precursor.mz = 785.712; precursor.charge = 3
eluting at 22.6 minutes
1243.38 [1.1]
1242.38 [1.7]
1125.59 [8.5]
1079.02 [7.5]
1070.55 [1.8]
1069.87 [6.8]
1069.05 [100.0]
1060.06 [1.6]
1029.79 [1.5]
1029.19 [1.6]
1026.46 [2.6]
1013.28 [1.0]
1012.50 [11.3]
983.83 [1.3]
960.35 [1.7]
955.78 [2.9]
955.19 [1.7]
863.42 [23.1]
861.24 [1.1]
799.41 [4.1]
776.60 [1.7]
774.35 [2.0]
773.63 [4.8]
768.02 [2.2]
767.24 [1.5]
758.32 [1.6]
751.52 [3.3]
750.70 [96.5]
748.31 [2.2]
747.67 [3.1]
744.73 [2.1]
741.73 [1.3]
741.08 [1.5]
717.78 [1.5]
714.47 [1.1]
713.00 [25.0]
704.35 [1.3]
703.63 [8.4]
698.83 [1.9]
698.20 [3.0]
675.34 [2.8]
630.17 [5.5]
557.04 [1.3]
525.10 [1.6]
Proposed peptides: {"VVVCQEHSCKPGQVCQPSGGILS": "99%"}
Mods: none
Chemical formula: C98H163N29O32S3
Theoretical neutral mass: 2354.1181 Da
Share of listed intensity explained: 78%
Bonds covered: 8 of 22
Protein match: IgGFc-binding protein (FCGBP, Q9Y6R7)
Species: Homo sapiens
Measured neutral mass: 2354.114 Da
Cleavage: one end was not made by the enzyme
Residues whose order the peaks leave open: V3-Q13, V14-C15, P17-S18
Explained peaks: 1079.02 -> y21++, 698.20 -> b13++, 799.41 -> b15++, 863.42 -> b16++, 955.78 -> b18++, 1012.50 -> b20++, 1069.05 -> b21++, 713.00 -> b21+++, 1125.59 -> b22++, 750.70 -> b22+++

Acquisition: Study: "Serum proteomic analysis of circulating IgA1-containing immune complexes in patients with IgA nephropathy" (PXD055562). Biological source: Homo sapiens. Experimental condition: material: blood serum; extract: IgA1 immune complex fraction. The sample was digested using trypsin. These spectra were measured on LTQ Orbitrap Velos. Expect fragment mass errors of up to 0.5 m/z.